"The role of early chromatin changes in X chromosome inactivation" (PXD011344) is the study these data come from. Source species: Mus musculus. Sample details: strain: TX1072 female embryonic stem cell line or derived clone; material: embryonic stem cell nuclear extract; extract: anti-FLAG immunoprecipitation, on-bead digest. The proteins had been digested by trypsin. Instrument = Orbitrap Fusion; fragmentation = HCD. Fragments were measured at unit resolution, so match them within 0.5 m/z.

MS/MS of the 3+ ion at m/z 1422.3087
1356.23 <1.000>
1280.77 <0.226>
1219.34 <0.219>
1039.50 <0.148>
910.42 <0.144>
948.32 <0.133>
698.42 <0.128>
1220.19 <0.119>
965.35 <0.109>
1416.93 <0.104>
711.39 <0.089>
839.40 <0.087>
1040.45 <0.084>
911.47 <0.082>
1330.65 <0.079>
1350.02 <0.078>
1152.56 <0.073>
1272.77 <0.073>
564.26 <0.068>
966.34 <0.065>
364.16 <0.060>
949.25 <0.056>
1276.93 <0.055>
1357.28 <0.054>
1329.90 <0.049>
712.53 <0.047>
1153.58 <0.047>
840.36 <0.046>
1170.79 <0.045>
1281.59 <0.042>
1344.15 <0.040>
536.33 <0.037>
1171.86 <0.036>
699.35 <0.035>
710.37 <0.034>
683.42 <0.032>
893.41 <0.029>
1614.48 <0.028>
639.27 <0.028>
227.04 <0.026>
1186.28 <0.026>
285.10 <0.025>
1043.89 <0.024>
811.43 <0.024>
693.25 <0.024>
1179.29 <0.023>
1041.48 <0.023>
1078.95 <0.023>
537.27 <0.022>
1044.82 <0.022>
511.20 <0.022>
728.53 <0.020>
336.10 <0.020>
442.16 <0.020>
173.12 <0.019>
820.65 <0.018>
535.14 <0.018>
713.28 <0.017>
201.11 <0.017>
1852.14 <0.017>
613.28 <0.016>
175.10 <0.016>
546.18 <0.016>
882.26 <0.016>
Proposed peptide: SLPEHFQAEPYGLEDDTRSLAADDEGGPDLEPDYSTATR (0.90)
Formula: C182H270N48O71 | Monoisotopic mass: 4263.8992 Da | Matched intensity: 32% | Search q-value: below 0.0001 | Taxon: Mus musculus | Neutral mass: 4263.904 Da | Stretches of unproven order: S1-L2, P3-H5, A8-D16, R18-A21, A22-D29, L30-D33, Y34-T38
Assigned peaks:
  173.12 a(2)
  175.10 y(1)
  201.11 b(2)
  536.33 a(5)
  564.26 b(5)
  693.25 b(6)-H2O
  698.42 y(6)
  699.35 y(6) iso1
  711.39 b(6)
  712.53 b(6) iso1
  811.43 a(7)
  839.40 b(7)
  840.36 b(7) iso1
  910.42 y(8) or b(8)
  965.35 b(17)++
  1039.50 y(9) or b(9)
  1152.56 y(10)
  1153.58 y(10) iso1
  1179.29 b(21)++
  1219.34 y(23)++